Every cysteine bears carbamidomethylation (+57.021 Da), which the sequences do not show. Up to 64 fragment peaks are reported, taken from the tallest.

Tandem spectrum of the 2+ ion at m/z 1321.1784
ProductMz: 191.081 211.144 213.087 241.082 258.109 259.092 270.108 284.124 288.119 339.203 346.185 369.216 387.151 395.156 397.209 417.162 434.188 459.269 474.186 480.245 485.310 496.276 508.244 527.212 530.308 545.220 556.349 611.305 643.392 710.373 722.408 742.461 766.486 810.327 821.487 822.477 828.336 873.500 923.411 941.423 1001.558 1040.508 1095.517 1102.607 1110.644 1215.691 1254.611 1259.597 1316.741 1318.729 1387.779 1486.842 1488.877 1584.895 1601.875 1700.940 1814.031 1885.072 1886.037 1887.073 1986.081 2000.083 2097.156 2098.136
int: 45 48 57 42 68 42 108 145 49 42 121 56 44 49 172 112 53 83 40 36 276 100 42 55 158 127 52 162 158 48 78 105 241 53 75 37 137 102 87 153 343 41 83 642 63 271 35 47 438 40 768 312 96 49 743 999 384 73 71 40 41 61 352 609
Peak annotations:
int. PD: 213.087
int. EE-H2O: 241.082
int. EQ: 258.109
int. EE: 259.092
b3-H2O: 270.108
int. PDA: 284.124
b3: 288.119
y3: 346.185
int. EEQ: 387.151
int. PDAI: 397.209
b4: 417.162
y4: 459.269
int. SEEQ: 474.186
int. PDAIV: 496.276
b5-H2O: 527.212
y5: 530.308
b5: 545.220
int. PDAIVD: 611.305
y6: 643.392
y7: 742.461
b8-H2O: 810.327
b8: 828.336
y8: 873.500
b9-H2O: 923.411
b9: 941.423
y10: 1001.558
b10: 1040.508
y11: 1102.607
y12: 1215.691
y13: 1316.741
y14: 1387.779
y15: 1486.842
y16: 1601.875
y17: 1700.940
y18: 1814.031
y19: 1885.072
y20: 2000.083
y21: 2097.156
Potential peptides:
  ASEEQPDAIVDVATLTGAMVLALGNR (confidence 0.99)
Molecular formula: C112H189N31O40S; Calculated monoisotopic mass: 2640.3429 Da; Source protein: Probable cytosol aminopeptidase (pepA, A0ABY3Z7W7); Species: Streptomyces rimosus; Observed mass: 2640.342 Da; Stretches of unproven order: A1-E3, G17-A18, G24-R26

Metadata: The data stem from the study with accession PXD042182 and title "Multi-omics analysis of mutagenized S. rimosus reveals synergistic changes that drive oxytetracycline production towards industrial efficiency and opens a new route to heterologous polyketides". The sample comes from Streptomyces rimosus subsp. rimosus. The protease used was trypsin. Spectrometer: Q Exactive HF. Fragment peaks have been charge-reduced to 1+ wherever their charge could be determined.